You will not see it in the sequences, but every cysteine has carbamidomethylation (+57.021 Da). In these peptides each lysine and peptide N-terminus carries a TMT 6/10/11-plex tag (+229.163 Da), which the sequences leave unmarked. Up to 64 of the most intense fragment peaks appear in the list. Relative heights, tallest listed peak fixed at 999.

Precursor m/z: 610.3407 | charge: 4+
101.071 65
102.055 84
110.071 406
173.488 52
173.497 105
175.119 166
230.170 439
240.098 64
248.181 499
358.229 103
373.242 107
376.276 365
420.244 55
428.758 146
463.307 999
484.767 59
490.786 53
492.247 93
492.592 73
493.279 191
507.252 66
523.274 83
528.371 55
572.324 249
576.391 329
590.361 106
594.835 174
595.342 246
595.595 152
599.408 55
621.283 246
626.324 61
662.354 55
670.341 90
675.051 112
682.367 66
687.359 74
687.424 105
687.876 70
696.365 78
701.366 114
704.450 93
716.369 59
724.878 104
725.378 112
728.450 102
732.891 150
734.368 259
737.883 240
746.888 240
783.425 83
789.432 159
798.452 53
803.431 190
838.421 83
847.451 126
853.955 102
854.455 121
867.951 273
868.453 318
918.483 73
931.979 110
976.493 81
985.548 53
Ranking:
#1 QVDEHARPQTTLEQLSK (very strong, 99%)
Molecular formula: C99[13C]8H178N28[15N]2O34
Explained intensity: 51%
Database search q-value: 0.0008
From protein: Acetyl-CoA acyltransferase 2 (ACAA2, A0A8D0NUH5)
Termini: one end was not made by the enzyme
What each peak is: imm(Q) = 101.071, imm(E) = 102.055, imm(H) = 110.071, tag ion = 230.170, b1 = 358.229, y1 = 376.276, y2 = 463.307, b3 = 572.324, y3 = 576.391, int PQTTLE = 670.341, b10-H2O(2+) = 687.359, y4-NH3 = 687.424, b10(2+) = 696.365, b4 = 701.366, y4 = 704.450, b11-H2O(2+) = 737.883, b11(2+) = 746.888, b12(2+) = 803.431, b5 = 838.421, b13(2+) = 867.951, b13(2+) iso1 = 868.453, b14(2+) = 931.979

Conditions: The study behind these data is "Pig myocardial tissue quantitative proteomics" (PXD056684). The origin of the sample is Sus scrofa domesticus. Experimental condition: strain: Large White; material: myocardial tissue. The protease here was trypsin. Recorded with HCD fragmentation (instrument: Orbitrap Fusion).